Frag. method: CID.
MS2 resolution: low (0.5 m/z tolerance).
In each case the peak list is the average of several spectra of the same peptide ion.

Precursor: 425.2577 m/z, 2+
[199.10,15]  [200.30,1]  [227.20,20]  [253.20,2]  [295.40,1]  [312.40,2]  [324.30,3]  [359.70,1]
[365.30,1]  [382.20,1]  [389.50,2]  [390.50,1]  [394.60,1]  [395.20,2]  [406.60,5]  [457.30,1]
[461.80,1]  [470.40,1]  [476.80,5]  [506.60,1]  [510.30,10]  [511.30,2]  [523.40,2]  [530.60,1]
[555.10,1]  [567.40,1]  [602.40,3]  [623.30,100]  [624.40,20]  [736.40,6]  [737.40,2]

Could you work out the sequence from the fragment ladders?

The precursor at m/z 425.2577 with charge 2+ has a neutral mass of 848.501 Da.

Beginning at water plus a proton (19.018), read the y ions from the C-terminus:
y 395.20: +376.18 = residues not identified by this step
y 510.30: +115.10 = D
y 623.30: +113.00 = L/I
y 736.40: +113.10 = L/I
Gap between the last y ion and the whole peptide (MH+): 113.11 = L/I

The b series goes from the N-terminus, and its starting value is a proton (1.007):
b2 227.20: +226.19 = a mass that would fit E + P, or L/I + L/I
b 602.40: +375.20 = residues not identified by this step
Last b ion to whole peptide (MH+, less water): 229.10 = a mass that would fit D + N, or K/Q + T

Joining the ladders at b 602.40 and y 395.20: 147.08 = F

Putting the steps together: LLLDF[229.10]. This is not a full sequence. Leu and Ile weigh the same, so both are written L.

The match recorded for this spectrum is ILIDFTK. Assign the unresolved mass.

229.10 Da is TK, whose residues add up to 229.143.
Calculated mass 848.501 Da; observed 848.501 Da.

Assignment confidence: very strong, 99%
Fragment assignments: 395.20 y3, 510.30 y4, 623.30 y5, 736.40 y6, 227.20 b2, 602.40 b5, 199.10 a2, 511.30 y4 13C, 624.40 y5 13C, 737.40 y6 13C